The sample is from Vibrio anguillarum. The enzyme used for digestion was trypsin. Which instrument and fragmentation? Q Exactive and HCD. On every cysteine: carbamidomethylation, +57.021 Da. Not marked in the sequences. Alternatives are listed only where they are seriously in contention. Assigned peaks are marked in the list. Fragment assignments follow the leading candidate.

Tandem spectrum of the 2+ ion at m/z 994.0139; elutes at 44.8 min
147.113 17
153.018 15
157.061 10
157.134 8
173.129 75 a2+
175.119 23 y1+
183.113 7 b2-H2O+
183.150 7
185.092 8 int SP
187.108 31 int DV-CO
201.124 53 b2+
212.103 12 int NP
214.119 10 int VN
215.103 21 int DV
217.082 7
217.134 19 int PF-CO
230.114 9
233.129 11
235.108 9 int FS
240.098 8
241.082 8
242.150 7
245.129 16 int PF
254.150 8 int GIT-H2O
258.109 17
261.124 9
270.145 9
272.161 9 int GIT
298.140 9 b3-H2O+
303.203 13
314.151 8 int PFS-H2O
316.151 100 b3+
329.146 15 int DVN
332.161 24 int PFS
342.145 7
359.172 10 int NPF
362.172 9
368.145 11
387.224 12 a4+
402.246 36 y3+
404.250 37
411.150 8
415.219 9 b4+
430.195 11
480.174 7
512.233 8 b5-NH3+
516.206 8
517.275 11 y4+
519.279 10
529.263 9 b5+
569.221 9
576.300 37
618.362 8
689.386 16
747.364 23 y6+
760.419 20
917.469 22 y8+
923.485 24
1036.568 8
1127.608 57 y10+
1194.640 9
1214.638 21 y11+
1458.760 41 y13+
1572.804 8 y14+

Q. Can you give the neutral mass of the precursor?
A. 1986.013 Da, i.e. (m/z − 1.00728) × 2.

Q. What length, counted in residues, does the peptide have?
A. The peptide is 18 residues long.

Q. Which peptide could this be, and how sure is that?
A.
1. SLDVNPFSPIGITEDQVR [0.99]

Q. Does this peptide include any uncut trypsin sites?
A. None were missed.

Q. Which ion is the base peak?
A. The ion b3+ accounts for m/z 316.151: the first 3 residues (SLD), charge 1+.

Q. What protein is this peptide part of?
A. Glutamate--cysteine ligase (gshA, A0AAW4BBX1), residues 329 to 346.